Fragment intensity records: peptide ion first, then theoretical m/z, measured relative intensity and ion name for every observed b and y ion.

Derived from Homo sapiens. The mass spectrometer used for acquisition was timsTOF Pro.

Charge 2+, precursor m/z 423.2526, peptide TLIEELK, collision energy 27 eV
260.197;0.61 "y2"
328.223;0.46 "b3"
389.239;0.55 "y3"
457.266;0.07 "b4"
518.282;0.50 "y4"
586.308;0.29 "b5"
631.366;1.00 "y5"
744.450;0.12 "y6"

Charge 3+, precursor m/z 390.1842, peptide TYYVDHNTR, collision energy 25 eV
264.138;0.37 "y4++"
276.167;0.40 "y2"
371.186;0.34 "y6++"
390.210;0.24 "y3"
452.717;0.35 "y7++"
527.250;0.35 "b4"
527.268;0.55 "y4"
534.249;0.39 "y8++"
642.277;0.28 "b5"
642.295;1.00 "y5"
741.364;0.36 "y6"
904.427;0.33 "y7"

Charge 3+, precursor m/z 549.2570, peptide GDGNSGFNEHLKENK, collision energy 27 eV
261.156;0.39 "y2"
344.120;0.67 "b4"
390.198;0.44 "y3"
431.152;0.58 "b5"
518.293;0.26 "y4"
608.309;0.46 "y10++"
651.826;0.40 "y11++"
737.358;1.00 "y13++"
897.479;0.71 "y7"

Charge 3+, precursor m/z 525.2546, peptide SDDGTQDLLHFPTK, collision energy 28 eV
248.160;0.55 "y2"
318.093;0.79 "b3"
345.213;0.95 "y3"
428.258;0.69 "y7++"
492.282;0.89 "y4"
604.221;0.59 "b6"
628.835;0.73 "y11++"
629.341;0.59 "y5"
686.349;0.81 "y12++"
742.425;0.56 "y6"
743.862;0.81 "y13++"
855.509;0.56 "y7"
970.536;1.00 "y8"
1098.594;0.99 "y9"

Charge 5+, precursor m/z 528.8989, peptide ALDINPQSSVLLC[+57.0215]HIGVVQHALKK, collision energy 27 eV
459.329;0.94 "y4"
527.282;0.81 "b5"
695.393;0.91 "y12++"
724.446;0.74 "y6"
751.935;1.00 "y13++"
823.515;0.70 "y7"
979.605;0.68 "y9"

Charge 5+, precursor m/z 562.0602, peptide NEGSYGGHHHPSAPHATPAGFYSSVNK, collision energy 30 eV
261.156;0.63 "y2"
349.179;0.36 "y6++"
360.224;0.10 "y3"
447.256;0.42 "y4"
534.288;1.00 "y5"
697.352;0.51 "y6"
818.854;0.05 "b16++"
844.420;0.28 "y7"
901.441;0.37 "y8"
1069.531;0.31 "y10"

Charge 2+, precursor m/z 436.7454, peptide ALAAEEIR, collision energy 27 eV
288.203;0.42 "y2"
417.246;0.29 "y3"
456.245;0.38 "b5"
546.288;0.24 "y4"
617.325;1.00 "y5"
688.362;0.88 "y6"
801.446;0.31 "y7"

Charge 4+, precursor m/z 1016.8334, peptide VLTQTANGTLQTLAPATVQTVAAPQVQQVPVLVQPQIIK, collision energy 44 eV
260.197;0.56 "y2"
314.207;0.48 "b3"
373.281;0.45 "y3"
442.266;0.40 "b4"
543.314;0.35 "b5"
567.866;1.00 "y10++"
598.392;0.52 "y5"
614.351;0.66 "b6"
726.451;0.18 "y6"
728.394;0.43 "b7"
825.519;0.61 "y7"
886.463;0.35 "b9"
907.549;0.43 "y16++"
938.603;0.44 "y8"
943.067;0.58 "y17++"
978.586;0.48 "y18++"
999.547;0.13 "b10"
1037.672;0.52 "y9"
1127.605;0.43 "b11"
1134.724;0.74 "y10"
1142.673;0.87 "y21++"
1361.851;0.26 "y12"
1412.774;0.51 "b14"
1489.910;0.43 "y13"

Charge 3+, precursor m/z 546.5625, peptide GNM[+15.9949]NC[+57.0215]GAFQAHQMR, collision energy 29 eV
286.142;0.41 "y4++"
321.661;0.28 "y5++"
433.150;0.56 "b4"
434.218;0.47 "y3"
459.224;0.60 "y7++"
494.743;0.35 "y8++"
523.253;0.70 "y9++"
571.277;0.46 "y4"
603.269;0.58 "y10++"
642.314;0.51 "y5"
660.290;0.41 "y11++"
770.373;1.00 "y6"
917.441;0.34 "y7"
1045.500;0.37 "y9"
1205.530;0.06 "y10"

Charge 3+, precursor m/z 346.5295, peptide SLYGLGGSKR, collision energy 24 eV
303.214;0.14 "y2"
390.246;0.18 "y3"
447.267;0.12 "y4"
504.289;1.00 "y5"
617.373;0.24 "y6"
674.394;0.49 "y7"

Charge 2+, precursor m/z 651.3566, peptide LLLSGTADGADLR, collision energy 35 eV
227.175;0.35 "b2"
288.203;0.71 "y2"
340.259;0.28 "b3"
403.230;0.50 "y3"
531.289;0.39 "y5"
585.361;0.64 "b6"
646.315;0.64 "y6"
717.353;0.65 "y7"
818.400;1.00 "y8"
875.422;0.43 "y9"
962.454;0.81 "y10"
1075.538;0.22 "y11"
1188.622;0.12 "y12"

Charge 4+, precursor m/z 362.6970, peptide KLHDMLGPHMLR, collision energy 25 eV
278.655;0.69 "y4++"
288.203;0.77 "y2"
355.692;1.00 "y6++"
419.243;0.56 "y3"
494.272;0.20 "b4"
535.268;0.92 "y9++"
556.302;0.63 "y4"
653.355;0.74 "y5"
710.377;0.55 "y6"
823.461;0.36 "y7"